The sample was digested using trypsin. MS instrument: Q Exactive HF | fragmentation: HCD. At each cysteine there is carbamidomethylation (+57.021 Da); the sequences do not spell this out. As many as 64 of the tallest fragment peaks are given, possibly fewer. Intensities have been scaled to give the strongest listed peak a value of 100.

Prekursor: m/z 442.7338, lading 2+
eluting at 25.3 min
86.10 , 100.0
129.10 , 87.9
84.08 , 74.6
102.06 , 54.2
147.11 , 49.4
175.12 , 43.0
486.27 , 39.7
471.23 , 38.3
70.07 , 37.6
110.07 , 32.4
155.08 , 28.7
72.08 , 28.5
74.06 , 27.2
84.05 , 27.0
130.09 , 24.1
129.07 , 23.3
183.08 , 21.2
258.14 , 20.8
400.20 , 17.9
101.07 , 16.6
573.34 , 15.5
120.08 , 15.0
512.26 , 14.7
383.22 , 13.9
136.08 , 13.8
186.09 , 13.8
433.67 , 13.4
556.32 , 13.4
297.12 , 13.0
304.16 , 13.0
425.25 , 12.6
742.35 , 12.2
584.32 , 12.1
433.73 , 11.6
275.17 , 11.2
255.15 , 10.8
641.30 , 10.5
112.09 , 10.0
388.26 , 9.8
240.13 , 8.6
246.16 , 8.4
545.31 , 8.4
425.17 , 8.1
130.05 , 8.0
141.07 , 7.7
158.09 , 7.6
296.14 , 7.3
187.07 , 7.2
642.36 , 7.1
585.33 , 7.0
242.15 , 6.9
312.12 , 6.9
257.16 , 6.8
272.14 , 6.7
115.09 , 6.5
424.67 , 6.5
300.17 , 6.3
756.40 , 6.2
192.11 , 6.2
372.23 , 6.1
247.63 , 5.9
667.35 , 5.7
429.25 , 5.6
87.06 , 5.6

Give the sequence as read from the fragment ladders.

The neutral mass of the precursor (m/z 442.7338, 2+) is 883.453 Da.

y ladder, starting at 19.018 for water plus a proton, read from the C-terminus:
y1 147.11: +128.09 = K
y(n) 275.17: +128.06 = possibly Q, or A + G
y(n) 372.23: +97.06 = P
y(n) 429.25: +57.02 = G
y(n) 486.27: +57.02 = G
y(n) 585.33: +99.06 = V
y(n) 642.36: +57.03 = G
y(n) 756.40: +114.04 = possibly N, or G + G
From the final y ion to the whole peptide (MH+): 128.06 = possibly Q, or A + G

The b ladder begins at 1.007 (a proton) and is read from the N-terminus:
b(n) 129.07: +128.06 = possibly Q, or A + G
b(n) 186.09: +57.02 = G

Across the two ladders, b 186.09 to the complement of y 642.36: 57.02 = G

So far the sequence reads <gap 128.06>GGGVGGP<gap 128.06>K, with masses in place of the unread parts.

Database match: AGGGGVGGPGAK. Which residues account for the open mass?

The gap of 128.06 is AG, calculated 128.059.
The gap of 128.06 is GA, calculated 128.059.
Its calculated mass is 883.451 Da, and the precursor gives 883.453.

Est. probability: 99%
Ions assigned: 70.07 imm P; 72.08 imm V; 84.08 imm K-NH3; 101.07 a2; 129.07 b2; 129.10 y1-H2O; 130.09 y1-NH3; 147.11 y1; 158.09 a3; 186.09 b3; 257.16 y3-H2O; 258.14 y3-NH3; 275.17 y3; 372.23 y4; 429.25 y5; 433.73 parent-H2O++; 486.27 y6; 585.33 y7; 642.36 y8; 756.40 y10